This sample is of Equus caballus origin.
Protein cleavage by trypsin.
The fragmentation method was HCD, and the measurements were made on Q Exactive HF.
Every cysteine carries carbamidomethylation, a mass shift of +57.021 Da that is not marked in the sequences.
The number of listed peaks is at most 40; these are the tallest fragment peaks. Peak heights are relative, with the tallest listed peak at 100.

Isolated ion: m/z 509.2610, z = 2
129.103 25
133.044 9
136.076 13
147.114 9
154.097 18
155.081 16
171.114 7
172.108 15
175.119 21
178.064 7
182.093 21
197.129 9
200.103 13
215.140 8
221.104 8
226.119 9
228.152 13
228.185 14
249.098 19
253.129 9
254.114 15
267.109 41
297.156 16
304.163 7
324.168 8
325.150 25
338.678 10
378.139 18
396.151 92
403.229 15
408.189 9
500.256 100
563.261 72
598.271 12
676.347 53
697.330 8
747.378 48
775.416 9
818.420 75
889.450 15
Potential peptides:
- QAAALCVER 0.99
Theoretical neutral mass: 1016.5073 Da | Precursor neutral mass: 1016.507 Da | Residues the ladder does not order: none
Fragment annotation: 175.119 -> y1; 304.163 -> y2; 403.229 -> y3; 563.261 -> y4; 676.347 -> y5; 338.678 -> y5++; 747.378 -> y6; 818.420 -> y7; 889.450 -> y8; 200.103 -> b2; 182.093 -> b2-H2O; 253.129 -> b3-H2O; 254.114 -> b3-NH3; 324.168 -> b4-H2O; 325.150 -> b4-NH3; 598.271 -> b6-NH3; 697.330 -> b7-NH3; 172.108 -> a2; 500.256 -> precursor-H2O++; 133.044 -> immonium C(cam)